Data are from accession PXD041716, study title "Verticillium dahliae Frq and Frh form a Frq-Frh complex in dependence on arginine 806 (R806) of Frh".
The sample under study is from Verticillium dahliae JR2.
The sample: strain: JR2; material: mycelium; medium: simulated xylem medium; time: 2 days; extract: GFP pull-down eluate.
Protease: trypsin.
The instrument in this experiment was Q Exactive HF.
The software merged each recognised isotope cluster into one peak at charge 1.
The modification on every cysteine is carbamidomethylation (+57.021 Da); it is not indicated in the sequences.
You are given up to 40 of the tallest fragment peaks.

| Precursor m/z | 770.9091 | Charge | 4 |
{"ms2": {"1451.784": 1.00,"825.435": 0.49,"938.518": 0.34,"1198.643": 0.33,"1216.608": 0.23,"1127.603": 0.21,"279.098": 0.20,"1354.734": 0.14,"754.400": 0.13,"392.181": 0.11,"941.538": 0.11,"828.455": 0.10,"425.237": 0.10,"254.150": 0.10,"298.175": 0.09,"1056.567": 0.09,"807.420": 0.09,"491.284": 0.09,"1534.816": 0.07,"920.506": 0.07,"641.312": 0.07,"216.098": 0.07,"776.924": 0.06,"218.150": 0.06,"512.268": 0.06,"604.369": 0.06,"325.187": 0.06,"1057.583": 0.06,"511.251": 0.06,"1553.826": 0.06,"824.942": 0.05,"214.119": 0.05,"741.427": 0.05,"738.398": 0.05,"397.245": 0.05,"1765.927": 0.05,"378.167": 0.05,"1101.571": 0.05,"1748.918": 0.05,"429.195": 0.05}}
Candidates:
1. SPLVDELALYDVVNTPGVAADLSHISSVAK 98%
Elemental formula: C137H222N34O46 | Calculated monoisotopic mass: 3079.6077 Da | Intensity explained: 97% | Bond coverage: 22 of 29 | Measured neutral mass: 3079.607 Da | Specificity: one end was not made by the enzyme | Order taken from the database: S1-L3, V13-N14, G17-V18, S26-V28, A29-K30
Fragment annotation:
ion	m/z
y15	1451.784
b8	825.435
b9	938.518
y12	1198.643
b11	1216.608
y11	1127.603
int. YD	279.098
y14	1354.734
b7	754.400
int. LYD	392.181
y9	941.538
y8	828.455
int. PLVD	425.237
int. PGV	254.150
b3	298.175
y10	1056.567
b8-H2O	807.420
y5	491.284
y16-H2O	1534.816
b9-H2O	920.506
b6	641.312
int. NT	216.098
y16 2+	776.924
y2	218.150
b5	512.268
y6	604.369
int. PGVA	325.187
int. PGVAAD	511.251
y17-H2O 2+	824.942
int. VN	214.119
y7	741.427
b4	397.245
y18	1765.927
int. YDV	378.167
b10	1101.571
y18-NH3	1748.918
int. DELA	429.195